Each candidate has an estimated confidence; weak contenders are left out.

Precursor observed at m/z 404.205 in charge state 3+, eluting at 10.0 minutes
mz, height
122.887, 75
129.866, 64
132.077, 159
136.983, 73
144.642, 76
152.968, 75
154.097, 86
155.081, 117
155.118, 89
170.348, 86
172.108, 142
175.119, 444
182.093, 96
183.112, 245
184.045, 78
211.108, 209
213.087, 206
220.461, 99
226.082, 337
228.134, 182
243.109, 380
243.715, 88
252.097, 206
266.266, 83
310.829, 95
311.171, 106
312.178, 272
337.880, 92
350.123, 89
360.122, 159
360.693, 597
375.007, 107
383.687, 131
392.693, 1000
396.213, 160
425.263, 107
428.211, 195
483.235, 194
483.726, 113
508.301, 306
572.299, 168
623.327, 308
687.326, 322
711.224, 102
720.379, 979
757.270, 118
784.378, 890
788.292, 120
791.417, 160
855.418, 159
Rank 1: LNQAPDM(ox)LHR 99%
Elemental formula: C50H83N17O16S
Theoretical neutral mass: 1209.5924 Da
Intensity explained: 71%
Bonds covered: 8 of 9
Measured neutral mass: 1209.593 Da
Annotation: 392.693 y6^2, 720.379 y6-64, 784.378 y6, 360.693 y6-64^2, 175.119 y1, 243.109 internal-NQ, 687.326 y5, 623.327 y5-64, 508.301 y4-64, 312.178 y2, 211.108 b2-17, 213.087 internal-PD, 428.211 y7^2, 483.235 y8-18^2, 228.134 b2, 572.299 y4, 396.213 y7-64^2, 791.417 y7-64, 360.122 internal-PDM(ox), 855.418 y7, 383.687 y6-18^2, 483.726 y8-17^2, 425.263 y3

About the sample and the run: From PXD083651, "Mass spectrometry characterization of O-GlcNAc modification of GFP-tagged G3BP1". Species listed for the study: Homo sapiens and Rattus norvegicus. Sample conditions: strain: H9c2; material: cardiomyoblast cells, GFP-Trap eluate gel band; genotype: overexpression of human EGFP-G3BP1 (adenovirus); dose: MOI 50; time: 24 h after transduction; medium: DMEM with 10% fetal bovine serum; extract: GFP-Trap pull-down, in-gel trypsin digest; fraction: gel bands a-b (~79 kDa doublet). For digestion, trypsin was used. Acquired on Orbitrap Fusion Lumos with HCD.